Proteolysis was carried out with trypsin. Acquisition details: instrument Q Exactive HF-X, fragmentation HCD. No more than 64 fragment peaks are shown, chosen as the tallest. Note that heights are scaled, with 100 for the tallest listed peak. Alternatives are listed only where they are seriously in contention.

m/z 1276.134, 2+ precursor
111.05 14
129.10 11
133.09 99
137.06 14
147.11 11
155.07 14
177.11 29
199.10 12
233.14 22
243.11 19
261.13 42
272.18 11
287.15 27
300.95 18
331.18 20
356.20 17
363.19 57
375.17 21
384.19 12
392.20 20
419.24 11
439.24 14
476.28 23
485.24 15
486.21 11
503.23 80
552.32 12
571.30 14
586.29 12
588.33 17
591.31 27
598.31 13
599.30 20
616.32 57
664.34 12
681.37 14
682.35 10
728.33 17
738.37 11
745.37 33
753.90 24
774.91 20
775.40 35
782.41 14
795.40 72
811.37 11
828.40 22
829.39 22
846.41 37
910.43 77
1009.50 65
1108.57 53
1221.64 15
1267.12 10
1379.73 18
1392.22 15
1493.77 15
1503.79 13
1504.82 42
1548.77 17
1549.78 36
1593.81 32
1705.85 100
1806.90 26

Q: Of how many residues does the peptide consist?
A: It contains 23 residues.

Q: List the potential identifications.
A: M[Oxidation]LNQLETPDNGTIVVDGFDISEK (high, 99%)

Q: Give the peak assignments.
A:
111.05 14 ?
129.10 11 y1-H2O
133.09 99 ?
137.06 14 ?
147.11 11 y1
155.07 14 ?
177.11 29 ?
199.10 12 ?
233.14 22 a2
243.11 19 int. NQ
261.13 42 b2
272.18 11 ?
287.15 27 ?
300.95 18 ?
331.18 20 ?
356.20 17 int. LNQ
363.19 57 y3
375.17 21 b3
384.19 12 ?
392.20 20 ?
419.24 11 ?
439.24 14 b4-CH4SO
476.28 23 y4
485.24 15 int. NQLE
486.21 11 b4-NH3
503.23 80 b4
552.32 12 b5-CH4SO
571.30 14 ?
586.29 12 ?
588.33 17 a5
591.31 27 y5
598.31 13 b5-H2O
599.30 20 b5-NH3
616.32 57 b5
664.34 12 ?
681.37 14 y13-H2O++
682.35 10 ?
728.33 17 b6-NH3
738.37 11 y6
745.37 33 b6
753.90 24 ?
774.91 20 ?
775.40 35 ?
782.41 14 b7-CH4SO
795.40 72 y7
811.37 11 ?
828.40 22 b7-H2O
829.39 22 b7-NH3
846.41 37 b7
910.43 77 y8
1009.50 65 y9
1108.57 53 y10
1221.64 15 ?
1267.12 10 parent-H2O++
1379.73 18 y13
1392.22 15 ?
1493.77 15 y14
1503.79 13 ?
1504.82 42 ?
1548.77 17 ?
1549.78 36 ?
1593.81 32 ?
1705.85 100 y16
1806.90 26 y17

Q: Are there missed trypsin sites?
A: No missed sites.

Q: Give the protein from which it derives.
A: Amino acid ABC transporter ATP-binding protein (KII88_01915, A0AB35FY04, Leuconostoc gelidum), residues 54 to 76; the same sequence is also encoded elsewhere (other genes: 2).

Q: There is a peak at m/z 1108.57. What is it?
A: m/z: 1108.57 | Ion: y10 | Description: the last 10 residues (VVDGFDISEK), charge 1+